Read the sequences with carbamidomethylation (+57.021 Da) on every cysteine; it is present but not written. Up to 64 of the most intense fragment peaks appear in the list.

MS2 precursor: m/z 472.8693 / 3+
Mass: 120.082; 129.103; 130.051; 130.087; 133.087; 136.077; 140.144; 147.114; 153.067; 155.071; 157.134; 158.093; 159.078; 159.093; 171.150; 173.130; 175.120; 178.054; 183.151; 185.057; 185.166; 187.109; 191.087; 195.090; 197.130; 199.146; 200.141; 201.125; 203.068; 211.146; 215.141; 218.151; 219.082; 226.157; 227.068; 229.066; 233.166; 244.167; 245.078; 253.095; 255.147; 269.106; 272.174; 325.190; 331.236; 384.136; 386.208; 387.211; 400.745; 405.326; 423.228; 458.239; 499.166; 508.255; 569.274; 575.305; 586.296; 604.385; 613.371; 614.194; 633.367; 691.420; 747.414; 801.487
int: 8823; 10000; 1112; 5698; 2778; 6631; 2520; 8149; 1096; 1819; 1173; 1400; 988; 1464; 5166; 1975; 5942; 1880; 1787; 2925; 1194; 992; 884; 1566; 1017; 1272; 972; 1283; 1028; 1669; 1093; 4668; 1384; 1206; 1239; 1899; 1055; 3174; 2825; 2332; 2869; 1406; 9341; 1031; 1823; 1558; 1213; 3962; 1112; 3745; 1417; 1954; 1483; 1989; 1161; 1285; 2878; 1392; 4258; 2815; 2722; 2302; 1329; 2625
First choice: DDMHDVEDELAK (very high, 99%)
PTMs: none; Chemical formula: C57H89N15O25S; Theoretical neutral mass: 1415.5875 Da; Precursor error: -1.0 ppm; Intensity explained: 24%; Bonds covered: 6 of 11; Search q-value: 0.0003; From protein: Gamma-adducin (ADD3, Q9UEY8); Position in protein: 633-644; Taxon: Homo sapiens; Observed mass: 1415.586 Da
Identified fragments: 129.103: y1-H2O, 130.087: y1-NH3, 147.114: y1, 200.141: y2-H2O, 201.125: y2-NH3, 203.068: a2, 218.151: y2, 331.236: y3, 499.166: b4, 575.305: y5, 614.194: b5

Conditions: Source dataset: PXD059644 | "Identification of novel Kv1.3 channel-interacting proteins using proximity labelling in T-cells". The origin of the sample is Homo sapiens. Sample details: strain: Jurkat clone E6-1; material: cells; medium: RPMI-1640 with 10% FBS. Protease: trypsin. Measurements were performed with Q Exactive as the instrument. The peak lists were processed by MaxQuant, which moves fragments of known charge to their 1+ m/z.